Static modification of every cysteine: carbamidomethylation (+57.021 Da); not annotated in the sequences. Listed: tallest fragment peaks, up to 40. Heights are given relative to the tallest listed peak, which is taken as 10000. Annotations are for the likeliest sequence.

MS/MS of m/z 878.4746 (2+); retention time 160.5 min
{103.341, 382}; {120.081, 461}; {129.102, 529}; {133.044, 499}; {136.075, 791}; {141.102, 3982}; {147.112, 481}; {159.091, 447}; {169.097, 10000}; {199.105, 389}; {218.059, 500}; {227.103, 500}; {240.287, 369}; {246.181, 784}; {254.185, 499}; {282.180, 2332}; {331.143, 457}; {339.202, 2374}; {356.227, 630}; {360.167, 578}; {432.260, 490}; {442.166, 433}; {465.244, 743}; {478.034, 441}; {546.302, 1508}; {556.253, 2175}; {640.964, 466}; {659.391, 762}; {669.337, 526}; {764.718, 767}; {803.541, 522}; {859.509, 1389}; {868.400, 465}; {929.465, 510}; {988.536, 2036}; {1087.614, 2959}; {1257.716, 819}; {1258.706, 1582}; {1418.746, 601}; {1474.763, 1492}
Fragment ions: {"b2": 169.097, "a2": 141.102, "y9": 1087.614, "b4": 339.202, "b3": 282.180, "b6": 556.253, "y8": 988.536, "y4": 546.302, "y13": 1474.763, "y7": 859.509, "y11": 1257.716, "y2": 246.181, "y5": 659.391, "y1-H2O": 129.102, "b7": 669.337, "internal GC": 218.059, "imm C(cam)": 133.044, "a3": 254.185, "y3": 432.260, "y1": 147.112, "internal IGC": 331.143, "imm W": 159.091}
Possible sequences: {"[Delta:H(2)C(2)]-AAIGCGIVESILNWVK": "very likely, 90%"}
Error: -2.4 ppm | Backbone bonds with an ion: 13 of 15 | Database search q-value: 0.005 | Source protein: DNA topoisomerase 2-alpha (Top2a, Q01320) | Protein's organism: Mus musculus | Precursor neutral mass: 1754.935 Da | Order not shown by the fragments: A1-A2, S10-I11

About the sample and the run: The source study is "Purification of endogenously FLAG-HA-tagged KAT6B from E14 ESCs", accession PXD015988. Sampled organism(s): Mus musculus. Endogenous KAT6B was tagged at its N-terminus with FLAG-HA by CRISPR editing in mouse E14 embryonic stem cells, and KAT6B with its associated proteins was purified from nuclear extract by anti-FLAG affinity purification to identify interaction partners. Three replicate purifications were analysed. Conditions of this sample: strain: E14 embryonic stem cells; material: nuclear extract; genotype: endogenous N-terminal FLAG-HA-tagged Kat6b; treatment: FLAG affinity purification, bait KAT6B; extract: anti-FLAG pull-down eluate, in-gel trypsin digest. Proteolytic enzyme: trypsin. Instrument: Orbitrap Fusion Lumos, HCD.